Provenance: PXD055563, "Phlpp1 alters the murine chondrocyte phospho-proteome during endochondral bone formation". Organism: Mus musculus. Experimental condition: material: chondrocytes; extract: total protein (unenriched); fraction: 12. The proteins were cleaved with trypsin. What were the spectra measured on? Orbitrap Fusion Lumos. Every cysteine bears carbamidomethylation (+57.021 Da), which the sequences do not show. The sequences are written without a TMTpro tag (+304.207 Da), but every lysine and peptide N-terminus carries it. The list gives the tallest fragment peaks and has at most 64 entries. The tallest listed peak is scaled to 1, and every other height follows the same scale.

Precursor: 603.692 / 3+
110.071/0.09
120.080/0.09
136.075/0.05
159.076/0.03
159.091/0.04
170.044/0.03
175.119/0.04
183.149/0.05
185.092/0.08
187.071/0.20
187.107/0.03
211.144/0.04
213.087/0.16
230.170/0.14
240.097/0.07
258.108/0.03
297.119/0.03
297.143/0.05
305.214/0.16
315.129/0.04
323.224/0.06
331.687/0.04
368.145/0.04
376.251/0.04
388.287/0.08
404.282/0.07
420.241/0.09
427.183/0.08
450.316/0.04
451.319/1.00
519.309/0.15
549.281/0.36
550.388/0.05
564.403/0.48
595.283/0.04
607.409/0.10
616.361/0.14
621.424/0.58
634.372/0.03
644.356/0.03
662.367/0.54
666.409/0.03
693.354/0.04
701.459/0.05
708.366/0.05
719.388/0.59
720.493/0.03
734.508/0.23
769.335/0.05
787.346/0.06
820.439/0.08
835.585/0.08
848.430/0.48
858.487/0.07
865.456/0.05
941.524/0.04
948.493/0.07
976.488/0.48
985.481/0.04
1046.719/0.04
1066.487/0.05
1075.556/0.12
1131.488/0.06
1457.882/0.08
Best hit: DELGEQVLGLK
Estimated probability: 0.99
Other contenders: -
Mods: only the fixed ones; Molecular formula: C68[13C]14H139N15[15N]4O25; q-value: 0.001; Source protein: E3 ubiquitin-protein ligase BRE1B (Rnf40, Q3U319); Protein positions: 808-818; Organism: Mus musculus; Measured neutral mass: 1808.054 Da; Order taken from the database: none
Peak identities:
451.32	y1
564.40	y2
621.42	y3
734.51	y4
420.24	b1
549.28	b2
662.37	b3
719.39	b4
848.43	b5
976.49	b6
1075.56	b7
644.36	b3-H2O
634.37	a3
820.44	a5
948.49	a6
159.08	internal GE-CO
187.07	internal GE
240.10	internal EQ-H2O
258.11	internal EQ
297.12	internal GEQ-H2O
315.13	internal GEQ
305.21	tag ion